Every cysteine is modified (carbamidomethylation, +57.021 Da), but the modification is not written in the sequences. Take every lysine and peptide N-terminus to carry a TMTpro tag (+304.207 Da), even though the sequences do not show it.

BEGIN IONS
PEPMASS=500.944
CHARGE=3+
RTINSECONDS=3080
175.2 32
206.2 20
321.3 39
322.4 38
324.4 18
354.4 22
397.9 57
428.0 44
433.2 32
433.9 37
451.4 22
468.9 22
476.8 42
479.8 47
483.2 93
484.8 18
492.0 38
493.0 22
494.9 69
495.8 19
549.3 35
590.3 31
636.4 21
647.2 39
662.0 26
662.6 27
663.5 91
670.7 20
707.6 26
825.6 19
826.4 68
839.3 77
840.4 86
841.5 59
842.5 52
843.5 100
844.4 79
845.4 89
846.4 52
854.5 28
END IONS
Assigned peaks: 175.2 -> y1 +R, 549.3 -> y4 +QVM[+15.9949], 636.4 -> y5 +S, 707.6 -> y6 +A, 354.4 -> y6(2+), 854.5 -> y7 +F, 428.0 -> y7(2+), 324.4 -> b3(2+) +QTL, 476.8 -> b6(2+) +FAS, 590.3 -> b8(2+) +QV, 433.2 -> b1 or b5(2+)
Peptide call: QTLFASQVM[+15.9949]R (prob. 99%)
Modifications: oxidation on M9
Chemical formula: C59[13C]7H110N16[15N]2O19S
Theoretical neutral mass: 1499.8091 Da
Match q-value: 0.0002
Protein: Cytosolic purine 5'-nucleotidase (NT5C2, P49902)
Residues: 447-456
Taxon: Homo sapiens
Precursor neutral mass: 1499.810 Da

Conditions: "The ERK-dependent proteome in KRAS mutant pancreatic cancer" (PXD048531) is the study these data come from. Origin (species): Homo sapiens. Experimental condition: material: cultured cells; health: pancreatic ductal adenocarcinoma (KRAS mutant); extract: total peptides (global proteome); multiplexed conditions: SCH772984 1 uM vs vehicle (DMSO), 1 h and 24 h; fraction: 16. Proteolysis was carried out with trypsin. Fragmentation was carried out by CID, with Orbitrap Fusion Lumos as the instrument. Fragment tolerance: 0.5 m/z.